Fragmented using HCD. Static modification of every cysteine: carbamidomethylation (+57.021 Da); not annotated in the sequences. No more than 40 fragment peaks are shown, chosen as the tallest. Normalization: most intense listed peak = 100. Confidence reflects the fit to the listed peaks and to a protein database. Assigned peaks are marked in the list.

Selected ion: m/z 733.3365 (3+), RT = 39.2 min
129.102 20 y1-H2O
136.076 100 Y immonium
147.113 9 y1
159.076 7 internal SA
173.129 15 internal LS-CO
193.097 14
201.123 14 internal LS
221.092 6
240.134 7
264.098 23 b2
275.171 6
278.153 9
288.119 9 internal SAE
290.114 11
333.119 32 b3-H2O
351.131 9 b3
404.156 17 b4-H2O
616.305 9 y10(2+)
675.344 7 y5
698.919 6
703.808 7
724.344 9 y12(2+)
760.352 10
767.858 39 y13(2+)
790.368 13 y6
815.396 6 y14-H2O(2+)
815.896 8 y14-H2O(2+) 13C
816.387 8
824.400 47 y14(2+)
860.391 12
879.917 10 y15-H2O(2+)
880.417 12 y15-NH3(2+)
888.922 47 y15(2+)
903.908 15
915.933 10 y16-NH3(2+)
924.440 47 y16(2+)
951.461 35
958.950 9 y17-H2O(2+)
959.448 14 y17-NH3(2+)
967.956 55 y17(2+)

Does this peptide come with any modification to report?
Yes; carbamylation on the N-terminus.

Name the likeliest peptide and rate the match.
[+43.0058]-GYSAELSSEGIRDDRNEEK - 0.99

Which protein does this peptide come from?
Ezrin (EZR, P15311), residues 498 to 516.

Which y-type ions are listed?
y1, y5, y6, y10, y12, y13, y14, y15, y16 and y17.

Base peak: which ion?
At m/z 136.076 the ion is Y immonium, which denotes the immonium ion of tyrosine.

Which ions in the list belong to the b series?
b2 and b3.